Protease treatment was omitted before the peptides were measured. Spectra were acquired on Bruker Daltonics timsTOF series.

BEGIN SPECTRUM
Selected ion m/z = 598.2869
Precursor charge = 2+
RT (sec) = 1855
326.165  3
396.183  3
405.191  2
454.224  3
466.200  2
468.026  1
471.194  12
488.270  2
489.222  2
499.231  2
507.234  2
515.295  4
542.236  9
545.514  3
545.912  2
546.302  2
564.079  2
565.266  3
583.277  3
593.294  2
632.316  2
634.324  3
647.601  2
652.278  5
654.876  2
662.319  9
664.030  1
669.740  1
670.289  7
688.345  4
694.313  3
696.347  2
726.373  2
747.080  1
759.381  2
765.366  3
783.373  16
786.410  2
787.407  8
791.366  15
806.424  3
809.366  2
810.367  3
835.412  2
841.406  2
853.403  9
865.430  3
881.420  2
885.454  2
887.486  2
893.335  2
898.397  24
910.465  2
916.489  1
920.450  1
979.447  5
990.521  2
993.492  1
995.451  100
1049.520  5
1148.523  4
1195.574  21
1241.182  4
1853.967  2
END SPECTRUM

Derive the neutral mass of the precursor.
1194.559 Da, from (m/z − 1.00728) × 2.

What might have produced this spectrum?
SIPDIQAHEW [high]

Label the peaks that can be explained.
internal IPD (326.17), internal PDIQ (454.22), internal QAHE (466.20), y3 (471.19), y8-H2O(2+) (489.22), y4 (542.24), y5-H2O (652.28), internal PDIQAH (662.32), y5 (670.29), y6-H2O (765.37), y6 (783.37), y7 (898.40), y8 (995.45), precursor (1195.57)